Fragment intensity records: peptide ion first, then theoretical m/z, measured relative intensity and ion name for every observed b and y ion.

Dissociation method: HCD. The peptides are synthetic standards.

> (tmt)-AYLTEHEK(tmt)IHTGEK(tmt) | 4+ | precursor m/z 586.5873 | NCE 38
1. 301.207 / 140 <b1>
2. 376.276 / 440 <y1>
3. 400.727 / 170 <y5++>
4. 464.271 / 260 <b2>
5. 472.756 / 260 <b6++>
6. 477.606 / 800 <b8+++>
7. 505.318 / 160 <y2>
8. 512.968 / 230 <y9+++>
9. 515.301 / 460 <b9+++>
10. 537.277 / 320 <b7++>
11. 560.987 / 170 <b10+++>
12. 562.340 / 750 <y3>
13. 577.355 / 240 <b3>
14. 594.670 / 50 <b11+++>
15. 627.360 / 40 <y12+++>
16. 635.898 / 220 <y7++>
17. 656.691 / 100 <b13+++>
18. 663.387 / 1000 <y4>
19. 678.402 / 190 <b4>
20. 681.714 / 60 <y13+++>
21. 700.419 / 330 <y8++>
22. 715.906 / 470 <b8++>
23. 768.949 / 120 <y9++>
24. 772.448 / 270 <b9++>
25. 800.446 / 300 <y5>
26. 807.445 / 460 <b5>
27. 840.977 / 40 <b10++>
28. 883.994 / 50 <y11++>
29. 944.504 / 40 <b6>

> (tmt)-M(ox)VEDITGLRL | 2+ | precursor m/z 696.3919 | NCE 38
1. 132.102 / 20 <y1>
2. 288.203 / 70 <y2>
3. 377.206 / 150 <b1>
4. 401.287 / 40 <y3>
5. 458.309 / 120 <y4>
6. 476.274 / 50 <b2>
7. 559.356 / 320 <y5>
8. 605.317 / 30 <b3>
9. 630.845 / 100 <b9++>
10. 672.440 / 1000 <y6>
11. 720.344 / 250 <b4>
12. 787.467 / 180 <y7>
13. 833.428 / 60 <b5>
14. 916.510 / 140 <y8>
15. 934.475 / 40 <b6>
16. 991.497 / 90 <b7>
17. 1015.578 / 230 <y9>

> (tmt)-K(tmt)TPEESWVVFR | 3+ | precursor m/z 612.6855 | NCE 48
1. 175.119 / 1000 <y1>
2. 294.218 / 240 <b1++>
3. 322.187 / 220 <y2>
4. 344.742 / 200 <b2++>
5. 421.256 / 180 <y3>
6. 457.789 / 400 <b4++>
7. 520.324 / 180 <y4>
8. 522.310 / 730 <b5++>
9. 565.827 / 700 <b6++>
10. 587.428 / 150 <b1>
11. 658.866 / 110 <b7++>
12. 688.476 / 80 <b2>
13. 706.404 / 90 <y5>
14. 793.436 / 200 <y6>
15. 914.571 / 20 <b4>
16. 922.478 / 140 <y7>
17. 1043.614 / 50 <b5>
18. 1051.521 / 50 <y8>
19. 1130.646 / 70 <b6>
20. 1148.573 / 150 <y9>
21. 1249.621 / 20 <y10>

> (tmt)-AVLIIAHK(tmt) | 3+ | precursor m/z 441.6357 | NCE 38
1. 257.171 / 550 <y2++>
2. 292.690 / 130 <y3++>
3. 301.207 / 110 <b1>
4. 349.232 / 30 <y4++>
5. 376.276 / 630 <y1>
6. 400.276 / 410 <b2>
7. 513.360 / 1000 <b3>
8. 584.372 / 250 <y3>
9. 626.444 / 470 <b4>
10. 697.456 / 50 <y4>
11. 739.528 / 80 <b5>
12. 810.565 / 30 <b6>

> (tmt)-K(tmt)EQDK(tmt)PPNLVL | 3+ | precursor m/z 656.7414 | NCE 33
1. 132.102 / 83 <y1>
2. 231.170 / 125 <y2>
3. 294.218 / 83 <b1++>
4. 358.739 / 208 <b2++>
5. 422.768 / 83 <b3++>
6. 480.282 / 1000 <b4++>
7. 652.403 / 458 <y6>
8. 658.911 / 833 <b5++>
9. 707.437 / 42 <b6++>
10. 812.985 / 250 <b8++>
11. 869.527 / 292 <b9++>
12. 919.061 / 83 <b10++>
13. 959.556 / 83 <b4>
14. 1009.661 / 167 <y7>

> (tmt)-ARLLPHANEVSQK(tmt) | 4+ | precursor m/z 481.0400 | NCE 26
1. 252.671 / 50 <y2++>
2. 296.187 / 150 <y3++>
3. 306.534 / 30 <b6+++>
4. 330.213 / 20 <b7+++>
5. 345.721 / 20 <y4++>
6. 368.228 / 120 <b8+++>
7. 376.276 / 440 <y1>
8. 411.242 / 1000 <b9+++>
9. 444.265 / 380 <b10+++>
10. 459.298 / 130 <b6++>
11. 467.264 / 150 <y6++>
12. 473.275 / 230 <b11+++>
13. 494.816 / 70 <b7++>
14. 504.334 / 290 <y2>
15. 515.961 / 30 <b12+++>
16. 551.838 / 80 <b8++>
17. 591.366 / 850 <y3>
18. 616.359 / 900 <b9++>
19. 665.893 / 290 <b10++>
20. 690.435 / 50 <y4>
21. 709.409 / 80 <b11++>

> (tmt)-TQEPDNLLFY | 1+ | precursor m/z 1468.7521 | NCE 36
1. 331.218 / 330 <b1>
2. 459.276 / 560 <b2>
3. 588.319 / 1000 <b3>
4. 685.372 / 70 <b4>
5. 800.399 / 810 <b5>
6. 914.442 / 960 <b6>
7. 1010.483 / 40 <y8>
8. 1027.526 / 380 <b7>
9. 1140.610 / 170 <b8>

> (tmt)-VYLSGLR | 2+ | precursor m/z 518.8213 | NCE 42
1. 175.119 / 1000 <y1>
2. 288.203 / 50 <y2>
3. 329.239 / 540 <b1>
4. 345.224 / 100 <y3>
5. 432.257 / 110 <y4>
6. 492.302 / 670 <b2>
7. 545.341 / 120 <y5>
8. 605.386 / 330 <b3>
9. 692.418 / 280 <b4>
10. 708.404 / 400 <y6>
11. 749.440 / 540 <b5>

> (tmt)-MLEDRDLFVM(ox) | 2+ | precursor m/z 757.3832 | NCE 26
1. 166.053 / 200 <y1>
2. 265.122 / 160 <y2>
3. 361.211 / 120 <b1>
4. 412.190 / 40 <y3>
5. 474.295 / 60 <b2>
6. 495.250 / 330 <b6++>
7. 525.274 / 60 <y4>
8. 551.792 / 70 <b7++>
9. 603.337 / 160 <b3>
10. 625.326 / 260 <b8++>
11. 674.860 / 1000 <b9++>
12. 718.364 / 370 <b4>
13. 796.402 / 280 <y6>
14. 911.429 / 200 <y7>
15. 989.492 / 100 <b6>
16. 1040.472 / 60 <y8>
17. 1102.576 / 50 <b7>
18. 1153.556 / 140 <y9>
19. 1249.645 / 120 <b8>
20. 1348.713 / 100 <b9>

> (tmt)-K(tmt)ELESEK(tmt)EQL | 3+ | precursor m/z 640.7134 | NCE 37
1. 132.102 / 68 <y1>
2. 260.160 / 68 <y2>
3. 294.218 / 176 <b1++>
4. 358.739 / 1000 <b2++>
5. 415.281 / 419 <b3++>
6. 479.802 / 878 <b4++>
7. 523.318 / 243 <b5++>
8. 587.428 / 95 <b1>
9. 587.840 / 419 <b6++>
10. 716.471 / 81 <b2>
11. 746.461 / 311 <y4>
12. 766.469 / 108 <b7++>
13. 829.555 / 41 <b3>
14. 830.990 / 176 <b8++>
15. 875.504 / 230 <y5>
16. 958.597 / 149 <b4>
17. 962.536 / 365 <y6>
18. 1091.578 / 203 <y7>
19. 1174.672 / 95 <b6>
20. 1204.662 / 149 <y8>
21. 1333.705 / 54 <y9>

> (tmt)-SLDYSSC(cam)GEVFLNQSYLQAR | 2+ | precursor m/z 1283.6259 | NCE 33
1. 175.119 / 150 <y1>
2. 246.156 / 70 <y2>
3. 317.202 / 190 <b1>
4. 374.215 / 60 <y3>
5. 430.286 / 150 <b2>
6. 487.299 / 90 <y4>
7. 545.313 / 1000 <b3>
8. 650.362 / 50 <y5>
9. 708.377 / 190 <b4>
10. 737.394 / 80 <y6>
11. 795.409 / 140 <b5>
12. 865.453 / 70 <y7>
13. 882.441 / 80 <b6>
14. 979.496 / 160 <y8>
15. 1042.471 / 50 <b7>
16. 1092.580 / 120 <y9>
17. 1099.493 / 40 <b8>
18. 1228.535 / 170 <b9>
19. 1239.648 / 190 <y10>
20. 1327.604 / 140 <b10>
21. 1338.716 / 80 <y11>
22. 1467.759 / 30 <y12>
23. 1474.672 / 70 <b11>
24. 1524.781 / 40 <y13>
25. 1587.756 / 20 <b12>
26. 1771.843 / 30 <y15>
27. 1858.875 / 30 <y16>

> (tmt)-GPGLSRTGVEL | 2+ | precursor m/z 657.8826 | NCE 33
1. 132.102 / 20 <y1>
2. 261.145 / 50 <y2>
3. 287.192 / 390 <b1>
4. 399.245 / 230 <b6++>
5. 441.266 / 80 <b3>
6. 449.769 / 70 <b7++>
7. 478.280 / 50 <b8++>
8. 514.790 / 20 <y10++>
9. 518.282 / 40 <y5>
10. 527.814 / 150 <b9++>
11. 554.350 / 170 <b4>
12. 592.335 / 1000 <b10++>
13. 641.382 / 80 <b5>
14. 761.415 / 70 <y7>
15. 931.521 / 40 <y9>
16. 1028.573 / 310 <y10>

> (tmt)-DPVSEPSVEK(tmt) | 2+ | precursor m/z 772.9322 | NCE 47
1. 345.197 / 1000 <b1>
2. 376.276 / 270 <y1>
3. 442.250 / 140 <b2>
4. 505.318 / 120 <y2>
5. 541.318 / 90 <b3>
6. 604.387 / 40 <y3>
7. 628.350 / 70 <b4>
8. 691.419 / 30 <y4>
9. 757.393 / 50 <b5>
10. 788.472 / 130 <y5>
11. 941.478 / 10 <b7>
12. 1004.546 / 20 <y7>

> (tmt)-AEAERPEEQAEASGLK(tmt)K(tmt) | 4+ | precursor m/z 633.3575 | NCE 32
1. 301.207 / 158 <b1>
2. 367.270 / 158 <y2++>
3. 376.276 / 263 <y1>
4. 393.719 / 1000 <b5++>
5. 423.812 / 105 <y3++>
6. 430.250 / 316 <b2>
7. 452.323 / 263 <y4++>
8. 495.839 / 368 <y5++>
9. 501.287 / 158 <b3>
10. 506.767 / 474 <b7++>
11. 531.358 / 790 <y6++>
12. 571.288 / 421 <b8++>
13. 582.333 / 263 <y12+++>
14. 595.879 / 526 <y7++>
15. 630.330 / 421 <b4>
16. 631.398 / 737 <y8++>
17. 635.317 / 158 <b9++>
18. 670.836 / 105 <b10++>
19. 695.427 / 737 <y9++>
20. 701.060 / 579 <y15+++>
21. 719.051 / 263 <b16+++>
22. 733.534 / 105 <y2>
23. 735.357 / 631 <b11++>
24. 744.074 / 316 <y16+++>
25. 759.948 / 631 <y10++>
26. 770.876 / 105 <b12++>
27. 786.431 / 474 <b5>
28. 814.392 / 105 <b13++>
29. 824.470 / 105 <y11++>
30. 842.902 / 158 <b14++>
31. 872.996 / 1000 <y12++>